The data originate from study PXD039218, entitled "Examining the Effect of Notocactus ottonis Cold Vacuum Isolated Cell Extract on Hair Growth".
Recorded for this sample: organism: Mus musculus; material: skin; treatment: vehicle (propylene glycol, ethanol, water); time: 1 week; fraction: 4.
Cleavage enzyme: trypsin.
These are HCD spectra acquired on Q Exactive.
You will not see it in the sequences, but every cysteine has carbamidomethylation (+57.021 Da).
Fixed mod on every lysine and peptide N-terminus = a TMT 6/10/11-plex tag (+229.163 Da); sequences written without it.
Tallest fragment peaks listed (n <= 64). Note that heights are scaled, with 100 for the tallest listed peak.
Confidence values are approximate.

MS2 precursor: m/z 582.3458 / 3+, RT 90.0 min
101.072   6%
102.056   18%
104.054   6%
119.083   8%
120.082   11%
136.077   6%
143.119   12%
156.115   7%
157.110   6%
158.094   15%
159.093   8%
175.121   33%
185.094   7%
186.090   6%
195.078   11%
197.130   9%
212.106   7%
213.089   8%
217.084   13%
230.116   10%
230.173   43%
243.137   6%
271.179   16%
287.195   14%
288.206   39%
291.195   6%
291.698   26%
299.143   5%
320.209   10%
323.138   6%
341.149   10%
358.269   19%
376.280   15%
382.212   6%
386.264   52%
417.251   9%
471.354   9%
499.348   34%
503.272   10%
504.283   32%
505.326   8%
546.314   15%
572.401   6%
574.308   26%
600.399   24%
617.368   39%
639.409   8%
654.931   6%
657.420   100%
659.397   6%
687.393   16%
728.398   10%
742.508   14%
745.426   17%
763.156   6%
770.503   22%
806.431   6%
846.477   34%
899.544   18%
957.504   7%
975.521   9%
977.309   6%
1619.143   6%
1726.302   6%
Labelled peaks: 101.072 imm. Q, 102.056 imm. E, 157.110 y1-H2O, 158.094 y1-NH3, 175.121 y1, 212.106 int TQ-H2O, 217.084 int SE, 230.116 int TQ, 230.173 cleaved tag, 243.137 int LE, 271.179 y2-NH3, 287.195 b1, 288.206 y2, 358.269 a2, 386.264 b2, 417.251 y3, 471.354 a3, 499.348 b3, 504.283 y4, 572.401 a4, 600.399 b4, 617.368 y5, 639.409 b5-H2O, 657.420 b5, 728.398 y6-NH3, 742.508 a6, 745.426 y6, 770.503 b6, 846.477 y7, 899.544 b7, 957.504 y8-H2O, 975.521 y8
What it could be: {"GVITGLETQLSELR": "very strong, 99%"}
Monoisotopic mass: 1743.9934 Da; Error: +12.7 ppm; Matched intensity: 70%; Bonds covered: 13 of 13; Protein match: Keratin, type I cytoskeletal 15 (Krt15, Q61414); Precursor neutral mass: 1744.016 Da; Cleavage: one end was not made by the enzyme